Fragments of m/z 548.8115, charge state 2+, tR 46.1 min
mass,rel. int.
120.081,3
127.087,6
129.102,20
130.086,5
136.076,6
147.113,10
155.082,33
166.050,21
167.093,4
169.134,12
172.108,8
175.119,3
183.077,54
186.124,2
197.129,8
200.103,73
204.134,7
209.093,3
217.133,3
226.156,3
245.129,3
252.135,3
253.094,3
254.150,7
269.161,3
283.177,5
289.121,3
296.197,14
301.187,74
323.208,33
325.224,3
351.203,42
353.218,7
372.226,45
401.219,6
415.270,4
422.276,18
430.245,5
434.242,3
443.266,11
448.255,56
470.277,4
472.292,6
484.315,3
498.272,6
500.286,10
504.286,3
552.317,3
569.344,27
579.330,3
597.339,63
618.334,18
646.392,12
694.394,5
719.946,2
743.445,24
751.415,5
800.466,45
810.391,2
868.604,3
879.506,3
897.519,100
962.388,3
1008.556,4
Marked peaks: 120.081 F immonium, 127.087 int(PG-CO), 129.102 y1-H2O, 130.086 y1-NH3, 147.113 y1, 155.082 int(PG), 169.134 int(PV-CO), 172.108 a2, 183.077 b2-NH3, 186.124 y2-H2O, 197.129 int(PV), 200.103 b2, 204.134 y2, 217.133 int(FP-CO), 245.129 int(FP), 252.135 int(PGP), 254.150 int(GPV), 269.161 a3, 283.177 y3-H2O, 296.197 int(PVV), 301.187 y3, 351.203 int(PGPV), 353.218 int(GPVV), 372.226 y7 2+, 401.219 int(VFPG), 430.245 y4-H2O, 443.266 int(PVVF), 448.255 y4, 597.339 int(PGPVVF), 646.392 y6, 743.445 y7, 800.466 y8, 897.519 y9, 1008.556 y10-NH3
Possible identities:
  AQPGPVVFPGK: 99%
Modifications: none
Elemental formula: C52H81N13O13
Share of listed intensity explained: 79%
Cleavages seen: 8 of 10
Organism: Homo sapiens
Neutral mass: 1095.608 Da
Order not shown by the fragments: A1-Q2

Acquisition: Species sampled: Homo sapiens. Sample details: clinical group: histologically normal; time: fetal; material: gut; extract: basic reversed-phase peptide fractionation; method: basic reversed-phase fractionation, LTQ Orbitrap Elite; fraction: 08. Fragmentation technique: HCD.